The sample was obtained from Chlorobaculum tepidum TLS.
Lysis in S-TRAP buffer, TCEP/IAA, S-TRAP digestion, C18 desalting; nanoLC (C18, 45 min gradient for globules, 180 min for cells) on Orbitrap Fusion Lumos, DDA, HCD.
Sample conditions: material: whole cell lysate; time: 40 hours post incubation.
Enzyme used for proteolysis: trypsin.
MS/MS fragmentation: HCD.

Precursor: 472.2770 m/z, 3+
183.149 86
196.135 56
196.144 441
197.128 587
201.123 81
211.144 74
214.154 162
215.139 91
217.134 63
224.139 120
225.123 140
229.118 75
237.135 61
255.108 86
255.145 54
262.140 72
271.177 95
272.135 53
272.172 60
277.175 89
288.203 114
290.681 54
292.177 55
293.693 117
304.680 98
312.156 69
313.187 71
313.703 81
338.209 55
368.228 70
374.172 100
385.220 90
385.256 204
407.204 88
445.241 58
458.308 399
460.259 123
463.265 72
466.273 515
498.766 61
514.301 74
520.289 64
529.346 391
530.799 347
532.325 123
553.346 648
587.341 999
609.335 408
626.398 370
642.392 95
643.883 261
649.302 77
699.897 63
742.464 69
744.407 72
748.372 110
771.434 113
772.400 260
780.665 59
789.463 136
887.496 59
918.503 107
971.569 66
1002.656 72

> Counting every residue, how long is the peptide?
Length: 12 residues.

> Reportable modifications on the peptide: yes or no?
No, nothing to report.

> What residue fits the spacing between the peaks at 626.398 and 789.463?
For a gap of 163.065, the match is tyrosine (Y), with residue mass 163.063.

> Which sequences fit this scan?
QLLDRYPAGLLR, confident

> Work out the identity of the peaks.
288.203 is y2 +LR | 458.308 is y4 +GL | 529.346 is y5 +A | 626.398 is y6 +P | 313.703 is y6++ | 789.463 is y7 +Y | 530.799 is y9++ +DR | 587.341 is y10++ +L | 643.883 is y11++ +L | 271.177 is y2-NH3 | 224.139 is b2-H2O | 225.123 is b2-NH3 | 338.209 is b3-NH3 | 609.335 is b5-NH3 | 304.680 is b5-H2O++ | 772.400 is b6-NH3 | 498.766 is b9-H2O++ | 214.154 is a2 | 466.273 is precursor-H2O+++ | 201.123 is int(LD-CO) | 229.118 is int(LD) | 272.135 is int(DR) | 385.220 is int(LDR)
Likely interfering peptide: M(ox)KPEFVLPAPIR (3+), giving 385.256 is y3 | 553.346 is y5 | 649.302 is b5 | 748.372 is b6